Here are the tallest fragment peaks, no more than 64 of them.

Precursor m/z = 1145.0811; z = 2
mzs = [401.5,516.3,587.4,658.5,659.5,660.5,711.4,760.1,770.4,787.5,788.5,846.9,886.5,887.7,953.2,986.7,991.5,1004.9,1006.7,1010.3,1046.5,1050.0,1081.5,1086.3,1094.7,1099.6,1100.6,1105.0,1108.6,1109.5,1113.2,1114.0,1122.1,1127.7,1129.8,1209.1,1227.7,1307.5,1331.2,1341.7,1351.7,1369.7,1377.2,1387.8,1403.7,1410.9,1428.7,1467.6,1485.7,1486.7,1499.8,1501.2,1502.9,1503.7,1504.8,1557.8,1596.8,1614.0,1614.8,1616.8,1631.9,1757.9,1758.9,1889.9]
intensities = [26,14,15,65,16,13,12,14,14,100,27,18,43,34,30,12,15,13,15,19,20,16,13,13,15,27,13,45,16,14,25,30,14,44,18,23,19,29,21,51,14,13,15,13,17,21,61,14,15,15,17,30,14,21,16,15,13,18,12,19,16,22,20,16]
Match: TGLIM(+15.99)GSGGASNQNVVEAADILR, 99%
Mods: oxidation on M5
Intensity explained: 48%
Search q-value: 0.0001
Precursor neutral mass: 2288.148 Da
Stretches of unproven order: G2-I4, G6-S7, N14-V15, D20-R23
Assigned peaks:
ion	m/z
y4	516.3
y5	587.4
y6	658.5
y6 isotope	659.5
y7-NH3	770.4
y7	787.5
y7 isotope	788.5
y8	886.5
y19 2+	953.2
y10-H2O	1081.5
y22 2+	1094.7
y10	1099.6
y10 isotope	1100.6
y11	1227.7
y12	1341.7
b15	1403.7
y13	1428.7
b16-NH3	1485.7
b16-NH3 isotope	1486.7
y14	1499.8
b16	1502.9
y16-NH3	1596.8
y16	1614.0
b17	1631.9
y18	1757.9
y18 isotope	1758.9

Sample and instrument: Species listed for the study: Bathymodiolus thermophilus and Bathymodiolus azoricus. Sample details: material: gill tissue. Protease: trypsin. Expect fragment mass errors of up to 0.5 m/z.